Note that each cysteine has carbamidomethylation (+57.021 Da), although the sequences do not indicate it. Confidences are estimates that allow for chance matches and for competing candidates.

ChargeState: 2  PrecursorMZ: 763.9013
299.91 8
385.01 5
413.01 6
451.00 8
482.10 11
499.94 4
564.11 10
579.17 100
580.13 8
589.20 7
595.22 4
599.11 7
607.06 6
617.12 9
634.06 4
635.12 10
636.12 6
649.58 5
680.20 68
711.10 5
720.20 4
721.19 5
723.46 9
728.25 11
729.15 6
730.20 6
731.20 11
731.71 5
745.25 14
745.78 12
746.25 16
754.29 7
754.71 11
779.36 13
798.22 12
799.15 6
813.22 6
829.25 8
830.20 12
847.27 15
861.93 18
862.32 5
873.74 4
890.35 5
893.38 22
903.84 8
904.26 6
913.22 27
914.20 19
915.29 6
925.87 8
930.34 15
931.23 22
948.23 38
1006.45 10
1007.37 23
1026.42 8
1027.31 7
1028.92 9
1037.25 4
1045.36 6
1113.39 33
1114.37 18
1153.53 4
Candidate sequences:
1. NDGSFLNVTPPPLR (95%)
2. NDGSFLNVTPPPIR (5%)
Leucine and isoleucine cannot be told apart here.
Mods: none; Molecular formula: C68H107N19O21; Monoisotopic mass: 1525.7889 Da; Precursor error: -0.6 ppm; Explained intensity: 49%; Observed mass: 1525.788 Da
Labelled peaks (best match): y3 385.01, y4 482.10, y5 579.17, y5 13C 580.13, b6-NH3 617.12, b6 634.06, y6 680.20, a7 720.20, b7-NH3 731.20, p-H2O^2+ 754.71, y7 779.36, b8-H2O 829.25, b8-NH3 830.20, b8 847.27, y8 893.38, b9-H2O 930.34, b9-NH3 931.23, b9 948.23, y9 1006.45, b10 1045.36, y10 1153.53

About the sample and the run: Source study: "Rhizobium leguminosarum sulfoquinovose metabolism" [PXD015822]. Source organism: Rhizobium cf. leguminosarum. Experimental condition: material: whole cell lysate; treatment: sulfoquinovose. The sample was digested using trypsin. Instrument and fragmentation method: LTQ Orbitrap Elite, CID. Fragment masses are of low resolution, good to about 0.5 m/z.